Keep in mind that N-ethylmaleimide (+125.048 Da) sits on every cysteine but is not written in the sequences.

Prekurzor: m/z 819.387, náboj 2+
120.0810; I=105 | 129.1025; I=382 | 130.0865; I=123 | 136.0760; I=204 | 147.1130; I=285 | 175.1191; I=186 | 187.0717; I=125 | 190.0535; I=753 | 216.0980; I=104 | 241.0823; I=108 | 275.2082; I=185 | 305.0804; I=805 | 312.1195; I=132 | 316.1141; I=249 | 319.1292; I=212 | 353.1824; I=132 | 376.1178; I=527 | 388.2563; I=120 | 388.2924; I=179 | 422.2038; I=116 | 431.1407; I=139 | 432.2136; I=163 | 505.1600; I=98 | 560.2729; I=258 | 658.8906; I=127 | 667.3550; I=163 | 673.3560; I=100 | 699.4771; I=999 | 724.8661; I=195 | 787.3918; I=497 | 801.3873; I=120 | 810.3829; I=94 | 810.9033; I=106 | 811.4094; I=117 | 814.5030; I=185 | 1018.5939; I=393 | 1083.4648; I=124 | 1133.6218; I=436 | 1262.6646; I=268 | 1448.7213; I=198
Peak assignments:
mz,ion
120.08,immonium F
129.10,y1-18
130.09,y1-17
147.11,y1
187.07,int DA
190.05,b1
241.08,b2-64
275.21,y2
305.08,b2
312.12,b3-64
316.11,int DAE
376.12,b3
388.29,y3
431.14,int DAED
505.16,b4
667.36,y12^2
699.48,y6
724.87,y13^2
787.39,prec-64^2
810.38,prec-18^2
814.50,y7
1018.59,y9
1133.62,y10
1262.66,y11
1448.72,y13
Candidates, best first:
* [+42.0106]-M[+15.9949]DAEDGFDPTLLKK (prob. 0.99)
Modified residues: acetylation on the N-terminus and oxidation on M1; Calculated mass: 1636.7654 Da; Intensity explained: 78%; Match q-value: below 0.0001; Protein: Eukaryotic translation initiation factor 2 subunit 2 (eIF2beta, P41375); Protein's organism: Drosophila melanogaster; Measured neutral mass: 1636.759 Da

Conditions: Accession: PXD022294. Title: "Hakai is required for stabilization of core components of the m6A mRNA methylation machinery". The sample was sourced from Drosophila melanogaster. The sample: strain: S2R+; material: cells; genotype: control knockdown (lacZ dsRNA). Cleaved with trypsin. Instrument = Q Exactive Plus; fragmentation = HCD.